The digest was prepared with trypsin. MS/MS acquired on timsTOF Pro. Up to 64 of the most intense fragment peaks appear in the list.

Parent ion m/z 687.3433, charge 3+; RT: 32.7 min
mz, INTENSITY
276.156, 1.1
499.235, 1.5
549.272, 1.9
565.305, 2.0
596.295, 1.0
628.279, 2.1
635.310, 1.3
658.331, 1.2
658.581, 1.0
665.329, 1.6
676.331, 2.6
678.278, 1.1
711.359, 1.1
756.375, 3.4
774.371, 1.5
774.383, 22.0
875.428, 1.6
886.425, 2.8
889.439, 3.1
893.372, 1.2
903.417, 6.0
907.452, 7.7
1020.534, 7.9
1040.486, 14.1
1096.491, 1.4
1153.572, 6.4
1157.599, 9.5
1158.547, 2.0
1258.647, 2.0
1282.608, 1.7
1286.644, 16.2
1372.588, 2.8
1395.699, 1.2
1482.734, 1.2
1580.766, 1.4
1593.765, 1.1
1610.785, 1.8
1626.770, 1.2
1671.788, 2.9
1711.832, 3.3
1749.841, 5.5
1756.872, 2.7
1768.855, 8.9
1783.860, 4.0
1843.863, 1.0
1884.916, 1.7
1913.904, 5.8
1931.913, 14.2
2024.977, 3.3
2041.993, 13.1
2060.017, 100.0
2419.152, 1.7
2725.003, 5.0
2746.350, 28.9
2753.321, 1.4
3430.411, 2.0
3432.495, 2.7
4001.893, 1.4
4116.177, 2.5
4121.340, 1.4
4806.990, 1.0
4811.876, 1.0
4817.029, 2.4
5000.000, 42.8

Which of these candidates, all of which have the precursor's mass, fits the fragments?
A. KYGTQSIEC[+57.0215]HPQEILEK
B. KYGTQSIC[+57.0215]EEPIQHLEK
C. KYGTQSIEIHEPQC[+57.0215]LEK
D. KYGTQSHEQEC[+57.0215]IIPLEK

Best fit: C

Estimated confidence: 99%
Explained peaks: y2 +EK (276.156) | y4 +C[+57.0215]L (549.272) | y6 +PQ (774.383) | y7 +E (903.417) | y8 +H (1040.486) | y9 +I (1153.572) | y10 +E (1282.608) | y11 +I (1395.699) | y12 +S (1482.734) | y13 +Q (1610.785) | y14 +T (1711.832) | y15 +G (1768.855) | y16 +Y (1931.913) | b6 (665.329) | b8 +IE (907.452) | b9 +I (1020.534) | b10 +H (1157.599) | b11 +E (1286.644) | b13²⁺ +PQ (756.375) | b14 +C[+57.0215] (1671.788) | b16 +LE (1913.904) | y13-NH3 (1593.765) | b8-H2O (889.439) | b11-NH3²⁺ (635.310) | a11 (1258.647) | parent (2060.017) | int(PQC[+57.0215]L) (499.235) | int(PQC[+57.0215]LE) (628.279)